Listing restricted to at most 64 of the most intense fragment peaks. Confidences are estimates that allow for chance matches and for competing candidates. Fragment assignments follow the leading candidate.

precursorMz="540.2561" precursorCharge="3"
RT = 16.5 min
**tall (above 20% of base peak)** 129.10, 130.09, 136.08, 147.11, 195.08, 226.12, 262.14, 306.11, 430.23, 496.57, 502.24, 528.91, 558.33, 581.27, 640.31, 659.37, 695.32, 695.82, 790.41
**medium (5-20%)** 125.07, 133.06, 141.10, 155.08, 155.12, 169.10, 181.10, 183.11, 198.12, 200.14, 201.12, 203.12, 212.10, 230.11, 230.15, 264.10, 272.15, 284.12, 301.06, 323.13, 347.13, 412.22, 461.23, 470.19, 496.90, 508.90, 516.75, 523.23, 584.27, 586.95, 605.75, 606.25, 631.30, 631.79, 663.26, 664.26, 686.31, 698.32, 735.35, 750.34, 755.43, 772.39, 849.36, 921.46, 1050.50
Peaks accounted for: 147.11 is y1+, 262.14 is y2+, 430.23 is y4+, 558.33 is y5+, 659.37 is y6+, 790.41 is y7+, 921.46 is y8+, 461.23 is y8++, 1050.50 is y9+, 640.31 is y11++, 502.24 is y13+++, 212.10 is b2+, 698.32 is b6+, 129.10 is y1-H2O+, 130.09 is y1-NH3+, 412.22 is y4-H2O+, 516.75 is y9-H2O++, 581.27 is y10-NH3++, 631.30 is y11-H2O++, 631.79 is y11-NH3++, 695.82 is y12-NH3++, 195.08 is b2-NH3+, 323.13 is b3-NH3+, 141.10 is int(PA-CO), 169.10 is int(PA), 198.12 is int(PQ-CO), 226.12 is int(PQ), 230.11 is int(QT), 230.15 is int(TK), 284.12 is int(PAD), 584.27 is int(PQTQE)
Suggested sequence: NPQTQEMMTKPADK
ID confidence: 0.99
Mass error: -1.6 ppm | Intensity explained: 67% | Cleavages seen: 11 of 13 | Source protein: Histone family protein DNA-binding protein (Pden_0405, A1AZ25) | Protein positions: 70-83 | Species: Paracoccus denitrificans | Neutral mass: 1617.746 Da

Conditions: The biological material was derived from Paracoccus denitrificans SD1. The protein sample was treated with trypsin for digestion. The measurements used Orbitrap Exploris 480 as the mass spectrometer and HCD for fragmentation.